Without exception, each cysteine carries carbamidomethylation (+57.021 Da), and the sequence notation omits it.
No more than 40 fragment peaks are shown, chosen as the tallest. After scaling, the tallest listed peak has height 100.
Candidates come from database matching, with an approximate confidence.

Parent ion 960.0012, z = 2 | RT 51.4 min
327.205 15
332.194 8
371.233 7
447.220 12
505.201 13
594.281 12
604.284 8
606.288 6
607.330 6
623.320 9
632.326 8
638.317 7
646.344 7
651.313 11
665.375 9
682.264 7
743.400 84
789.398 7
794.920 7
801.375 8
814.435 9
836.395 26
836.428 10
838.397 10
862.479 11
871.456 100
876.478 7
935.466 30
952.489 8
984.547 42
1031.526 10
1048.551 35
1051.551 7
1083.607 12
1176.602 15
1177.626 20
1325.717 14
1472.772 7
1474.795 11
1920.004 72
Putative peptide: AFLDFGGQVIGAPDVTGVR
Assignment confidence: high
Modified residues: none
Calculated monoisotopic mass: 1917.9949 Da
Mass error: -3.7 ppm
Share of listed intensity explained: 61%
Bonds covered: 10 of 18
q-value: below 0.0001
From protein: Prolyl 4-hydroxylase, alpha subunit (CCNA_02912, A0A0H3CBT9)
Location: 125-143
Protein's organism: Caulobacter vibrioides
Residues the ladder does not order: A1-L3, G7-Q8, D14-R19
Interpreted peaks: y9 = 871.456; y7 = 743.400; y10 = 984.547; b10 = 1048.551; b9 = 935.466; b8 = 836.395; b12 = 1176.602; y14 = 1325.717; b4 = 447.220; y11 = 1083.607; b5 = 594.281; b6 = 651.313; b10-NH3 = 1031.526; y8 = 814.435; b3 = 332.194; y15 = 1472.772; y6 = 646.344

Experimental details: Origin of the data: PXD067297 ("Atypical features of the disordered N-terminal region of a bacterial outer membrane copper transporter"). In terms of species, the sample is from Caulobacter vibrioides NA1000. The sample: strain: NA1000; medium: PYE. Cleaved with trypsin. Instrument used: timsTOF Pro.